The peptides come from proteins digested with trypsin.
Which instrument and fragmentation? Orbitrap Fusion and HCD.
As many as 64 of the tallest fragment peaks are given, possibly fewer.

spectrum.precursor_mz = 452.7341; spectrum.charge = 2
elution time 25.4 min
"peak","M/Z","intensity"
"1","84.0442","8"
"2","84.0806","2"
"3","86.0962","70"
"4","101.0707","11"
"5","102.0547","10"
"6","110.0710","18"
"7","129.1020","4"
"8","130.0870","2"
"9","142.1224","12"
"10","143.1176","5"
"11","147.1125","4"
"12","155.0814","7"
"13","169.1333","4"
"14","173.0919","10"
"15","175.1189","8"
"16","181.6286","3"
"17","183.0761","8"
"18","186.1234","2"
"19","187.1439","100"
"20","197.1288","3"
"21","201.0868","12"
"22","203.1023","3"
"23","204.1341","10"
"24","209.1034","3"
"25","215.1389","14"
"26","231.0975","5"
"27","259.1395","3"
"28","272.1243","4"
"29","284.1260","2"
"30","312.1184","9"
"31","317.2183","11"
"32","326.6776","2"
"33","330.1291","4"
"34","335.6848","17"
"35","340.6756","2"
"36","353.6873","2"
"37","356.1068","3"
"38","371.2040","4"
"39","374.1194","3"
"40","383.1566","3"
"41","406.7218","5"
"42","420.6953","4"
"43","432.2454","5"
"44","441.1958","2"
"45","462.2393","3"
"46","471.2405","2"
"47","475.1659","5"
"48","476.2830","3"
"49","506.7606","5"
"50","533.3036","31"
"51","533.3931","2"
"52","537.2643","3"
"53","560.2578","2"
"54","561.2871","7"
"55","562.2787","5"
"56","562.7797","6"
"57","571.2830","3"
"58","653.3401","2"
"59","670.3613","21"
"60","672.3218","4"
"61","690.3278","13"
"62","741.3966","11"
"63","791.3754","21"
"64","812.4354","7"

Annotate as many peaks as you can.
y1 = 147.1125; y2 = 204.1341; y3 = 317.2183; y4 = 432.2454; y5 = 561.2871; y6 = 690.3278; y7 = 791.3754; b2 = 215.1389; y1-H2O = 129.1020; y1-NH3 = 130.0870; y2-H2O = 186.1234; y6-H2O = 672.3218; b2-H2O = 197.1288; a2 = 187.1439; internal TE-CO = 203.1023; internal TE = 231.0975; internal EED-H2O = 356.1068; internal EED = 374.1194; internal TEED = 475.1659; imm E-H2O = 84.0442; imm K-NH3 = 84.0806; imm L/I = 86.0962; imm E = 102.0547

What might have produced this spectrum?
ITEEDLGK (confidence 99%)
Likely also present: TIEAEAAHGTVTR (3+, m/z 452.57): y1 = 175.1189; y4 = 476.2830; y5 = 533.3036; y6 = 670.3613; y7 = 741.3966; y8 = 812.4354